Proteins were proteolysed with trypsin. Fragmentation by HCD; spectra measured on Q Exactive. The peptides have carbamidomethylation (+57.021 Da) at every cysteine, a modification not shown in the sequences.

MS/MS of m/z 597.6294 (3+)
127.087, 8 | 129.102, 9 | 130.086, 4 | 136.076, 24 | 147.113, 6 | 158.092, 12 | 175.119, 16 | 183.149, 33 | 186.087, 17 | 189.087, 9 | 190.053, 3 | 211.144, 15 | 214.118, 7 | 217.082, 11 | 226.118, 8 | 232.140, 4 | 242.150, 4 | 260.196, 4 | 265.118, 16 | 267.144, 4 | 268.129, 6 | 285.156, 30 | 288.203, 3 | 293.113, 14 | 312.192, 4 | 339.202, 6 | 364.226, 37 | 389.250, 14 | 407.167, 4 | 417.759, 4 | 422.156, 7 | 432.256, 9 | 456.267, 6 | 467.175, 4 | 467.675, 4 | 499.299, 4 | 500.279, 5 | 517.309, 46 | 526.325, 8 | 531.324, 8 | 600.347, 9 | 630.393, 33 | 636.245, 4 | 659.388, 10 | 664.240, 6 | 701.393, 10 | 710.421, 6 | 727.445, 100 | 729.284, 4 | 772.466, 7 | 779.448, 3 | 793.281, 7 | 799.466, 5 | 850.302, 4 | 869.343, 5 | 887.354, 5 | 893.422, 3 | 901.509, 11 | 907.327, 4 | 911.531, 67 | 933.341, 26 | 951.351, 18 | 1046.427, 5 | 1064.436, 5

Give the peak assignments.
immonium Y at 136.076, y1-NH3 at 158.092, y1 at 175.119, IP-CO internal at 183.149, a2 at 189.087, IP internal at 211.144, b2 at 217.082, LQ internal at 242.150, y2 at 288.203, TIP internal at 312.192, PLQ internal at 339.202, y6 2+ at 364.226, y3 at 389.250, b8-H2O 2+ at 467.175, b8-H2O 2+ isotope at 467.675, y4-H2O at 499.299, y4-NH3 at 500.279, y4 at 517.309, y5 at 630.393, a5 at 636.245, b5 at 664.240, y6-NH3 at 710.421, y6 at 727.445, b6-CH4SO at 729.284, b6 at 793.281, b7 at 850.302, b8-CH4SO at 887.354, b8-H2O at 933.341, b8 at 951.351, b9-H2O at 1046.427, b9 at 1064.436

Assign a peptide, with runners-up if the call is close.
SEM(+15.99)YHEGTIPLQTLR
Certainty: confident
Probable second peptide in the scan: YEELQVTVGR [z=2] - y2 at 232.140, b2 at 293.113, b3 at 422.156, y4 at 432.256, y5 at 531.324, y6 at 659.388, y7 at 772.466, y8 at 901.509